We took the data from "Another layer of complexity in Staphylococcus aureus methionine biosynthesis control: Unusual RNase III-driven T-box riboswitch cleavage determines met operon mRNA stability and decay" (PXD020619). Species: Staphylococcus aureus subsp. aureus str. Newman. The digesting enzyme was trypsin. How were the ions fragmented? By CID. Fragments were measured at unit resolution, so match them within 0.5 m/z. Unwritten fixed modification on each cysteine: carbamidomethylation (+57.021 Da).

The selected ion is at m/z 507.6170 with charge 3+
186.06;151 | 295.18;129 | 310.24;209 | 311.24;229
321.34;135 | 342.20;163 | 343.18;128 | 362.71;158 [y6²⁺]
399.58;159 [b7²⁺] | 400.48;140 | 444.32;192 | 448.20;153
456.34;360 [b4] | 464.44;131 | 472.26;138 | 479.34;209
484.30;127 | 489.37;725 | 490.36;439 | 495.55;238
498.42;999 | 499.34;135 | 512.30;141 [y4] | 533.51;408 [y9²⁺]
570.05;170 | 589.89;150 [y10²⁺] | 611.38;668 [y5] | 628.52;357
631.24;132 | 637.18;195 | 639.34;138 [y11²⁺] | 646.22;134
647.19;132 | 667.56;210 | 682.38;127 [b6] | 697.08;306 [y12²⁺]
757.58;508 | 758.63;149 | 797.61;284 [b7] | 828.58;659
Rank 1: KDVLPEDIVDIHK
Confidence: 99%
Other candidates: nothing close
Molecular formula: C68H113N17O22; Calculated monoisotopic mass: 1519.8246 Da; Precursor mass error: +3.0 ppm; Explained intensity: 28%; Bond coverage: 8 of 12; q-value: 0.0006; Taxon: Staphylococcus aureus; Residues whose order the peaks leave open: P5-E6, D10-K13